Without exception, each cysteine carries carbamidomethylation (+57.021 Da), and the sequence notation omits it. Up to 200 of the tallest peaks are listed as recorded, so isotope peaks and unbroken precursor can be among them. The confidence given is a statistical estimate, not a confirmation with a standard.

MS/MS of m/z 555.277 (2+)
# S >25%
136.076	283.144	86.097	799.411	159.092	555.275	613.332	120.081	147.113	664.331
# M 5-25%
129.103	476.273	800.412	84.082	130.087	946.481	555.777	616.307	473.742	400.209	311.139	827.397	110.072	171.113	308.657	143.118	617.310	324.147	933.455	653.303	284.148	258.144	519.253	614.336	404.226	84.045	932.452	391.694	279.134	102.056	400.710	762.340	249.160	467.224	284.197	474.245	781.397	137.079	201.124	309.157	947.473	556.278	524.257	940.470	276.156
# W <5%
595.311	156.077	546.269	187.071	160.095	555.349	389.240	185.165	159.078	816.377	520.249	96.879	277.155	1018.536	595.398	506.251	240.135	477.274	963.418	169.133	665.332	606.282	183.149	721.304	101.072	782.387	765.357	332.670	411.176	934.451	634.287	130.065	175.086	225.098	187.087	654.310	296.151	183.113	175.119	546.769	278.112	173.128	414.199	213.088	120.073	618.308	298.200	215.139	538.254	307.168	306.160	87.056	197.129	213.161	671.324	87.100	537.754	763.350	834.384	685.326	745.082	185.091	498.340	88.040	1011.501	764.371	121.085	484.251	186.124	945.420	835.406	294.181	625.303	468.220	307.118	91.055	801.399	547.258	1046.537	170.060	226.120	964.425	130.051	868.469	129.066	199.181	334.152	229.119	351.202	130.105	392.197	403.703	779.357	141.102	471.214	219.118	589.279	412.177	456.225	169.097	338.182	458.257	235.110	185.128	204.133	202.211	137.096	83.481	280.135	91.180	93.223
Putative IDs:
1) YFWHSLEK (prob. 0.99)
Elemental formula: C55H72N12O13
Monoisotopic mass: 1108.5342 Da
Matched intensity: 67%
Bonds covered: 7 of 7
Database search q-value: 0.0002
Protein: Cell division control protein 73 (CDC73, Q06697)
Location: 378-385
What each peak is:
84.05,E-H2O immonium
84.08,K-NH3 immonium
86.10,L/I immonium
87.10,L/I immonium 13C
102.06,E immonium
110.07,H immonium
120.08,F immonium
121.09,F immonium 13C
129.10,y(1)-H2O
130.09,y(1)-NH3
136.08,Y immonium
137.08,Y immonium 13C
147.11,y(1)
159.09,W immonium
160.10,W immonium 13C
173.13,internal-SL-CO
183.11,internal-SL-H2O
201.12,internal-SL
225.10,internal-HS
258.14,y(2)-H2O
276.16,y(2)
283.14,a(2)
284.15,a(2) 13C
296.15,internal-WH-CO
306.16,internal-FW-CO
307.17,y(5) 2+
311.14,b(2)
324.15,internal-WH
334.15,internal-FW
338.18,internal-HSL
389.24,y(3)
391.69,y(6)-NH3 2+
392.20,y(6)-NH3 2+ 13C
400.21,y(6) 2+
400.71,y(6) 2+ 13C
411.18,internal-WHS
412.18,internal-WHS 13C
458.26,y(4)-H2O
467.22,internal-HSLE
471.21,internal-FWH
473.74,y(7) 2+
474.25,y(7) 2+ 13C
476.27,y(4)
477.27,y(4) 13C
546.27,parent-H2O 2+
546.77,parent-H2O 2+ 13C
555.28,parent 2+
555.78,parent 2+ 13C
556.28,parent 2+ 13C2
613.33,y(5)
614.34,y(5) 13C
721.30,b(5)
781.40,y(6)-H2O
782.39,y(6)-NH3
799.41,y(6)
800.41,y(6) 13C
816.38,b(6)-H2O
945.42,b(7)-H2O
946.48,y(7)
Probably co-isolated: VAIYPSEFGK/2 at m/z 555.80, with b(2) 171.11, y(2) 204.13, b(3) 284.20, y(3) 351.20, y(6) 664.33, y(7) 827.40

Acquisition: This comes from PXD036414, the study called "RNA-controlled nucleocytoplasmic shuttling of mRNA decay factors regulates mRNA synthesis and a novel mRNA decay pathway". The specimen is from Saccharomyces cerevisiae. Recorded for this sample: treatment: anti-FLAG pull-down (bait Xrn1-FLAG); extract: SDS-PAGE in-gel tryptic digest. Digestion was done with trypsin. Acquisition: HCD on Q Exactive.